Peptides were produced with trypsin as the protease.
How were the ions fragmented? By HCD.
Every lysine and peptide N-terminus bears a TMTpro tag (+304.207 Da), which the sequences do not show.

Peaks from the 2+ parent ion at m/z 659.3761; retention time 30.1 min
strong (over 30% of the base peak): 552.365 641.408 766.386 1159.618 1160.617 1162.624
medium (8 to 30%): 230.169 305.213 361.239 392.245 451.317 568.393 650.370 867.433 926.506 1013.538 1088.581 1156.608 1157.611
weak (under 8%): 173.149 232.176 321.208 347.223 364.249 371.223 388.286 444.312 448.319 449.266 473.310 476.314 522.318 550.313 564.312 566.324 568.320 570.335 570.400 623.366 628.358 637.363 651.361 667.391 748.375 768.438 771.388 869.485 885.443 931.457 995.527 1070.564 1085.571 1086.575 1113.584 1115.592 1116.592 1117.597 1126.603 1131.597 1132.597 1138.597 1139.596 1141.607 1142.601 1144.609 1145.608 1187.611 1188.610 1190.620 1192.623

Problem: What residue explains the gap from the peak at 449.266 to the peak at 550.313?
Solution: The residue matching the gap of 101.047 is threonine (T), residue mass 101.048.

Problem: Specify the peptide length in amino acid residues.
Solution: Length: 7 residues.

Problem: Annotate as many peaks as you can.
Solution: whole tag (305.213); a1 (364.249); b1 (392.245); b2 (449.266); y1 (451.317); a3 (522.318); b3 (550.313); y2 (552.365); a4 (623.366); precursor-H2O(2+) (650.370); b4 (651.361); y3 (667.391); b5-H2O (748.375); b5 (766.386); y4 (768.438); b6 (867.433); y5 (869.485); y6 (926.506)

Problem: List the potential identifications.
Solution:
1) SGTTDTK (almost certain)

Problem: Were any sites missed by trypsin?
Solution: No site was missed.